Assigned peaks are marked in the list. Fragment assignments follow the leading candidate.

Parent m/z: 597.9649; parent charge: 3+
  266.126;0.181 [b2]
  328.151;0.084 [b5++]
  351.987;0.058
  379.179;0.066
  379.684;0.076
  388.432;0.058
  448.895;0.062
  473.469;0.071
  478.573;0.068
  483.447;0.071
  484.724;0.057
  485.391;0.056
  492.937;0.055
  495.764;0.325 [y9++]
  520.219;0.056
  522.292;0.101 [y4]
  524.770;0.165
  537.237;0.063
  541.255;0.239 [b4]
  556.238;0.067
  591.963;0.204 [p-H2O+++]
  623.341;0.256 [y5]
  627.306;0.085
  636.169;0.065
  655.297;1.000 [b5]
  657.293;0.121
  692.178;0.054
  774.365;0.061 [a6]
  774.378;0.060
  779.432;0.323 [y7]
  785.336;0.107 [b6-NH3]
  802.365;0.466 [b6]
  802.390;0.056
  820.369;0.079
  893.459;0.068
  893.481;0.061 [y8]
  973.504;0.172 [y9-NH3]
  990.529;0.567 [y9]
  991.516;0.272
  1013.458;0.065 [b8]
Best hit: [Carbamidomethyl]-AHFQNFPNGVTDFIK [tentative]; AH[Carbamidomethyl]FQNFPNGVTDFIK [speculative]
The site of the modification is ambiguous.

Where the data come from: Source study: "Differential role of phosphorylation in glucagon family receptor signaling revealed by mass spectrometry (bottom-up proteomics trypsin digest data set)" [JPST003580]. In terms of species, the sample is from Homo sapiens. The sample: strain: FreeStyle 293-F; material: cells; treatment: vehicle (DMSO); time: 10 min. Protease: trypsin.